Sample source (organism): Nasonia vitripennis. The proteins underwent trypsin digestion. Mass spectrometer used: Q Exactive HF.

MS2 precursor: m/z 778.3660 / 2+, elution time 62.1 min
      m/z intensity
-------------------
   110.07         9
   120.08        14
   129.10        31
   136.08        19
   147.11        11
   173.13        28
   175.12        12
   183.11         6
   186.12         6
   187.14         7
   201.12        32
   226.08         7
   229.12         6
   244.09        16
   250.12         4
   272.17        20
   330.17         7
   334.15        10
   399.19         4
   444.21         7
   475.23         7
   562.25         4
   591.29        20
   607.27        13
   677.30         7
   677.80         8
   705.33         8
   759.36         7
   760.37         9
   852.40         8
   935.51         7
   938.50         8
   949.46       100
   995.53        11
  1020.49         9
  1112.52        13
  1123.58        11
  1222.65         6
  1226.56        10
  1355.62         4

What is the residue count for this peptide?
It contains 13 residues.

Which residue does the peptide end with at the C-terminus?
Residue: arginine (R).

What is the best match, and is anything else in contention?
SLENYPFNPTMSR
Reliability: 99%

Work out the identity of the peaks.
y1 175.12
y5 591.29
y6 705.33
y7 852.40
y8 949.46
y8^2+ 475.23
y9 1112.52
y10 1226.56
y11 1355.62
b2 201.12
b3 330.17
b4 444.21
b5 607.27
b2-H2O 183.11
a2 173.13
int(EN-H2O) 226.08
int(EN) 244.09
imm(F) 120.08
imm(Y) 136.08

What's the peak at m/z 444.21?
The peak at m/z 444.21 is assigned to b4, which represents the first 4 residues (SLEN), charge 1+.

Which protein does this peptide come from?
arginine kinase (A0A7M7Q194), residues 213 to 225 (not unique: other genes encoding it, 1).